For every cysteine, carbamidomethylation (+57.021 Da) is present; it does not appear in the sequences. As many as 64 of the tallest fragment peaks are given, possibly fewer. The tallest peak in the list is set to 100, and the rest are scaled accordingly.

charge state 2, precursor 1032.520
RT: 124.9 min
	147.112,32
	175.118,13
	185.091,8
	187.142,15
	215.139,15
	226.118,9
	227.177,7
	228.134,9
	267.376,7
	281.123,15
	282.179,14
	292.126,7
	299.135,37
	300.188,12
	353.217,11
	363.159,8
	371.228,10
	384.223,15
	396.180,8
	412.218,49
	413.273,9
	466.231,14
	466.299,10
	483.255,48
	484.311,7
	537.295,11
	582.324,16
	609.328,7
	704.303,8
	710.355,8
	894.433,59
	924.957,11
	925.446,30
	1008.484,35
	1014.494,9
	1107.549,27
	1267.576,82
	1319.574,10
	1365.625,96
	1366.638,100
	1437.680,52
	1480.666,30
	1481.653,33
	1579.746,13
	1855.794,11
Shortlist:
1) TLPSNLAVCVNPEMQYVK selected as M+1 | 85%
Modifications: only the fixed ones; Calculated mass: 2062.0227 Da; Backbone bonds with an ion: 9 of 17; Protein match: Isoleucine--tRNA ligase, cytoplasmic (IARS1, P41252); Residues: 229-246; Organism: Homo sapiens; Neutral mass: 2063.025 Da (M+1 peak)
Peak annotations:
* 147.112 = y1
* 185.091 = internal-PS
* 187.142 = a2
* 215.139 = b2
* 228.134 = internal-NL
* 281.123 = internal-PSN-H2O
* 292.126 = internal-QY
* 299.135 = internal-PSN
* 412.218 = internal-LPSN
* 483.255 = internal-PSNLA
* 537.295 = y4
* 582.324 = internal-PSNLAV
* 609.328 = b6-NH3
* 894.433 = y7
* 924.957 = y16^2
* 1008.484 = y8
* 1107.549 = y9
* 1267.576 = y10
* 1366.638 = y11
* 1437.680 = y12

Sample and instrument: The sample is from Homo sapiens. Conditions of this sample: material: cultured cells; medium: RPMI 1640 with 10% fetal calf serum. Fragmentation technique: HCD.